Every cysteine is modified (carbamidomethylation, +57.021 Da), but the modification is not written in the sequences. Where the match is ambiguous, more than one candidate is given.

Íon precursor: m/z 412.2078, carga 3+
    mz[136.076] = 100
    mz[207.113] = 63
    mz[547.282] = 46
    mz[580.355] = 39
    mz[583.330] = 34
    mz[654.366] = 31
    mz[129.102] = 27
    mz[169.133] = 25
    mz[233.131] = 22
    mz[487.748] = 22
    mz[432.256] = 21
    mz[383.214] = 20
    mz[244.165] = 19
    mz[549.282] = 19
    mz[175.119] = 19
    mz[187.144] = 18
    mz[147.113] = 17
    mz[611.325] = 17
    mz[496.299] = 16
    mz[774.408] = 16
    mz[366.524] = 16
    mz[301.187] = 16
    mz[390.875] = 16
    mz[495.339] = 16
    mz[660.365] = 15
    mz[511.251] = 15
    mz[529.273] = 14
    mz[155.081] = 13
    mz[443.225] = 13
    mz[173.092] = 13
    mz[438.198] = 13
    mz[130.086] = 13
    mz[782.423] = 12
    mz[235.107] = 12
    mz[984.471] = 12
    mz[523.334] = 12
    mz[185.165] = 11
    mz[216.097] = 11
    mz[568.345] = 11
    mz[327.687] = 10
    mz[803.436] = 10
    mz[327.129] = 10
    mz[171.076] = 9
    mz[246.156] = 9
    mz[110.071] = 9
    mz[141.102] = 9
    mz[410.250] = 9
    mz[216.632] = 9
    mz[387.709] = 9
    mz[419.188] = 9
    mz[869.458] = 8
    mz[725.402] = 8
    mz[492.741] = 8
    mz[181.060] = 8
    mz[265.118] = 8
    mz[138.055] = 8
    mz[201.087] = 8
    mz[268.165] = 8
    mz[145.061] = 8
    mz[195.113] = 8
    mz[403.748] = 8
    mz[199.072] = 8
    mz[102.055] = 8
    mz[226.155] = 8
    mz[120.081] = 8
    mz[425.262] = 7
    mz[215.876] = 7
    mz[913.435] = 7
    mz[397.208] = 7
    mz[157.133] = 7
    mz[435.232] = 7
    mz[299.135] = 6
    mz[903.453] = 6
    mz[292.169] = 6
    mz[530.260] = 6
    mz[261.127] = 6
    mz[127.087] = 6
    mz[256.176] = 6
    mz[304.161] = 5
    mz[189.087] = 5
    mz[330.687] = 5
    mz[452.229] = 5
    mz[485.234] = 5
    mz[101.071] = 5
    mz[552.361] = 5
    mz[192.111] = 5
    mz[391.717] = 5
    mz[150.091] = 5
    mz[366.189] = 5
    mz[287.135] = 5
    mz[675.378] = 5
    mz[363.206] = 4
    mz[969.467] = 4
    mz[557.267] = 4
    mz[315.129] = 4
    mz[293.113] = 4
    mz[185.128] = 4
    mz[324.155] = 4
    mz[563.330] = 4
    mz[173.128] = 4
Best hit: M[Oxidation]LAENIDREK (99%)
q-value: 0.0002 | Measured neutral mass: 1233.602 Da | Residues whose order the peaks leave open: M1-L2, R8-E9
Assignments: imm E at 102.055, y1-H2O at 129.102, y1-NH3 at 130.086, y1 at 147.113, y3(2+) at 216.632, a2 at 233.131, b2 at 261.127, b3-CH4SO at 268.165, y5(2+) at 330.687, y6(2+) at 387.709, p-CH4SO(3+) at 390.875, b4-CH4SO at 397.208, y3 at 432.256, y7-H2O(2+) at 443.225, y7(2+) at 452.229, y8(2+) at 487.748, b5-CH4SO at 511.251, y4-H2O at 529.273, y4-NH3 at 530.260, y4 at 547.282, y5 at 660.365, y6 at 774.408, y7 at 903.453

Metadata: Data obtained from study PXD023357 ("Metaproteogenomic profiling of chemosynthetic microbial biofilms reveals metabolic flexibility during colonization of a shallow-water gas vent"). The sample: organism: microbial mat metagenome (Epsilon- and Gammaproteobacteria); material: filamentous microbial biofilm; setting: shallow-water marine gas vent, about 3 m depth; extract: total protein, Laemmli buffer and urea, in-gel trypsin digest; method: label-free nanoLC-MS/MS, C18, Q Exactive HF, data-dependent acquisition. enzyme=trypsin.